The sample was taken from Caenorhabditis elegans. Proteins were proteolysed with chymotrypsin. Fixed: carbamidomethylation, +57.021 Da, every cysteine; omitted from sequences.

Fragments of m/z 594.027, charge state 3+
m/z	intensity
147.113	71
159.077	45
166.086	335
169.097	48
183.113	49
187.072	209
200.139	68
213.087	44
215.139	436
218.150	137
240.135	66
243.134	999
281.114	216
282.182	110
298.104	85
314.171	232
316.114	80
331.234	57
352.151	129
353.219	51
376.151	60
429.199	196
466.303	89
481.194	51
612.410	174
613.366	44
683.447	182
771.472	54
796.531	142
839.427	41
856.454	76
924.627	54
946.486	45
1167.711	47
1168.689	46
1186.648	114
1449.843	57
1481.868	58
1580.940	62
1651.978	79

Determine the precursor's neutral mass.
Neutral mass = 3 × (m/z − 1.00728) = 1779.059 Da.

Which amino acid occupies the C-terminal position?
K, lysine.

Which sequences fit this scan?
1. KAVSNINEKIAPALIAK 0.99

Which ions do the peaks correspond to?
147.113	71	y1
159.077	45	n/a
166.086	335	n/a
169.097	48	n/a
183.113	49	b2-NH3
187.072	209	n/a
200.139	68	b2
213.087	44	n/a
215.139	436	n/a
218.150	137	y2
240.135	66	internal-APA
243.134	999	n/a
281.114	216	n/a
282.182	110	b3-NH3
298.104	85	n/a
314.171	232	n/a
316.114	80	n/a
331.234	57	y3
352.151	129	n/a
353.219	51	internal-IAPA
376.151	60	n/a
429.199	196	n/a
466.303	89	internal-PALIA
481.194	51	n/a
612.410	174	y6
613.366	44	b6
683.447	182	y7
771.472	54	n/a
796.531	142	y8
839.427	41	b8-NH3
856.454	76	b8
924.627	54	y9
946.486	45	n/a
1167.711	47	y11
1168.689	46	n/a
1186.648	114	n/a
1449.843	57	b14
1481.868	58	y14
1580.940	62	y15
1651.978	79	y16

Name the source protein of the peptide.
Enolase (enol-1, Q27527), residues 64 to 80.